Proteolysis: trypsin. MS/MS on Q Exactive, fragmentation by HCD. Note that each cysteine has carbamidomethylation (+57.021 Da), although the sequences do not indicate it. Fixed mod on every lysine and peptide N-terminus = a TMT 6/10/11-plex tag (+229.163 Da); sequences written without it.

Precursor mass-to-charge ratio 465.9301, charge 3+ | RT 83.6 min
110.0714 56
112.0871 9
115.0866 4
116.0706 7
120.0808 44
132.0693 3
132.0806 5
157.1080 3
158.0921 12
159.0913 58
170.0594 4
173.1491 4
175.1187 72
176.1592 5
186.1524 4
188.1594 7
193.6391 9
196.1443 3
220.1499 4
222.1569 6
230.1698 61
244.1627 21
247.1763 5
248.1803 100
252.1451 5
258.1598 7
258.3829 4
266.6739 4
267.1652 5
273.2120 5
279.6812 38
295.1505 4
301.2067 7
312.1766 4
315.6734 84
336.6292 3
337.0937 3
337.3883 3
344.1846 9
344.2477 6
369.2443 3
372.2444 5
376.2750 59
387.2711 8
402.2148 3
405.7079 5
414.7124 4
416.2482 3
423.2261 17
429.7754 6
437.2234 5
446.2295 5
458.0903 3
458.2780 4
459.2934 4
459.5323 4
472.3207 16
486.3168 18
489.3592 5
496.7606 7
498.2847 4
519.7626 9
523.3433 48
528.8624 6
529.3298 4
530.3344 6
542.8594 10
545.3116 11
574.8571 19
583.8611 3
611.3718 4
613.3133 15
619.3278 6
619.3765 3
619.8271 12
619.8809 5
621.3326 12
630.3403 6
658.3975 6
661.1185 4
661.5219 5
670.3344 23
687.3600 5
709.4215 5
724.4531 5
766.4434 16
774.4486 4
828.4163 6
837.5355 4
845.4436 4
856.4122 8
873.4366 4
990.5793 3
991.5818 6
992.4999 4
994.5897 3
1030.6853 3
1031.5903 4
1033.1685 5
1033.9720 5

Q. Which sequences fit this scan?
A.
1. REDGWFK: very strong, 99%

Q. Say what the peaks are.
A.
immonium R-NH3: 112.0871
immonium F: 120.0808
immonium W: 159.0913
b1++: 193.6391
cleaved tag: 230.1698
b2++: 258.1598
b3++: 315.6734
b4++: 344.1846
y1: 376.2750
b5++: 437.2234
b2-NH3: 498.2847
y2: 523.3433
b3-NH3: 613.3133
b3: 630.3403
b4-NH3: 670.3344
b4: 687.3600
y3: 709.4215
y4: 766.4434
a5: 845.4436
b5-NH3: 856.4122
b5: 873.4366
y6-H2O: 992.4999

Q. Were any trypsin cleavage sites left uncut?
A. 1; cleavage was missed after R1.